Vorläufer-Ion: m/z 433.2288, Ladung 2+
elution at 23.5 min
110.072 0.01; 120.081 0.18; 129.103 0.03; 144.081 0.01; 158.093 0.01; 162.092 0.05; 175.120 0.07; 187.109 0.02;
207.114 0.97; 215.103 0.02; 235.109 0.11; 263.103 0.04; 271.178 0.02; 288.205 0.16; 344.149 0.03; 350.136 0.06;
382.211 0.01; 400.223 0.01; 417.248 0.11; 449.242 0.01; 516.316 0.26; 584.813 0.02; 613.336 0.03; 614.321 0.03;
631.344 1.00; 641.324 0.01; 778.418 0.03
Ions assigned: 175.12 is y(1), 288.21 is y(2), 417.25 is y(3), 516.32 is y(4), 631.34 is y(5), 778.42 is y(6), 235.11 is b(2), 350.14 is b(3), 158.09 is y(1)-NH3, 271.18 is y(2)-NH3, 400.22 is y(3)-NH3, 613.34 is y(5)-H2O, 614.32 is y(5)-NH3, 207.11 is a(2), 187.11 is int(DV-CO), 215.10 is int(DV), 263.10 is int(FD), 344.15 is int(DVE), 120.08 is F immonium
Assignment: SFDVEIR, probability 0.99
Formula: C38H60N10O13
Theoretical neutral mass: 864.4341 Da
Precursor mass error: +10.3 ppm
Intensity explained: 96%
Cleavages seen: 6 of 6
From protein: NAD(P)-dependent iron-only hydrogenase diaphorase component flavoprotein (SAMN02745219_01251, A0A1M6EML6)
Residues: 270-276
Cleavage: one end was not made by the enzyme
Residues the ladder does not order: none

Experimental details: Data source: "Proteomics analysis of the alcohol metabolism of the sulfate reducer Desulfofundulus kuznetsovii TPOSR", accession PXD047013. Organism of origin: Desulfofundulus sp. TPOSR. Recorded for this sample: strain: TPOSR (DSM 110707); genome: GCF_011393055.1; material: cells; treatment: methanol (20 mM) as electron donor; time: mid-exponential phase. The proteins had been digested by trypsin. Acquisition details: instrument Orbitrap Exploris 480, fragmentation HCD.